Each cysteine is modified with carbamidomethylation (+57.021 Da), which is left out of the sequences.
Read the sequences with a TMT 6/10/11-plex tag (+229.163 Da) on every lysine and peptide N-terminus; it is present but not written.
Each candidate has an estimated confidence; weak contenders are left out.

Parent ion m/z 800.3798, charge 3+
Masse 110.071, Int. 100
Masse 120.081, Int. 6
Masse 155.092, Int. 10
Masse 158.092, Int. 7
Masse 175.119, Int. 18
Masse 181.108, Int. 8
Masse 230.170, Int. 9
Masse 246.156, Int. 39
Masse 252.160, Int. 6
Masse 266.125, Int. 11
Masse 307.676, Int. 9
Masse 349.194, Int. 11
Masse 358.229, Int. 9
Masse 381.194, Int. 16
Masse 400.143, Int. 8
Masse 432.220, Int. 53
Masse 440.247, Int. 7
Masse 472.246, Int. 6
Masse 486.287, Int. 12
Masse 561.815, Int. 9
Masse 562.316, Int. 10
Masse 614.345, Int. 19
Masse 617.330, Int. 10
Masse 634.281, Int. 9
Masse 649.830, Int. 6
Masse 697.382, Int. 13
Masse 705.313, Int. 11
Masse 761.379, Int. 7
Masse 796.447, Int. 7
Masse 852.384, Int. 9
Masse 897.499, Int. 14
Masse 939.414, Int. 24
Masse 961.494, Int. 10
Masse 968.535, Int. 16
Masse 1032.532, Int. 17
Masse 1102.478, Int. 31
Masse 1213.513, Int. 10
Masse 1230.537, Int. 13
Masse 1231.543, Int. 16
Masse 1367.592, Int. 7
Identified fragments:
Imm-H 110.071
Imm-F 120.081
y1-NH3 158.092
y1 175.119
whole tag 230.170
y2 246.156
internal-HQ 266.125
b1 358.229
y4 432.220
b2 486.287
b3 614.345
y6 634.281
b4-CH4SO 697.382
y7 705.313
b4 761.379
b5-CH4SO 796.447
y8 852.384
b6-CH4SO 897.499
y9 939.414
b6 961.494
b7-CH4SO 968.535
b7 1032.532
y10 1102.478
y11-NH3 1213.513
y11 1230.537
y11 iso1 1231.543
y12 1367.592
Candidate: QQQM(ox)VTAHQYSFASDGEAR (0.99)
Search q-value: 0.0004
Neutral mass: 2398.118 Da
Order not fixed by the main ion series: V5-T6, S14-D15, G16-E17

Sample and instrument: Derived from Rattus norvegicus. Protease: trypsin. How were the spectra acquired? On Q Exactive, using HCD.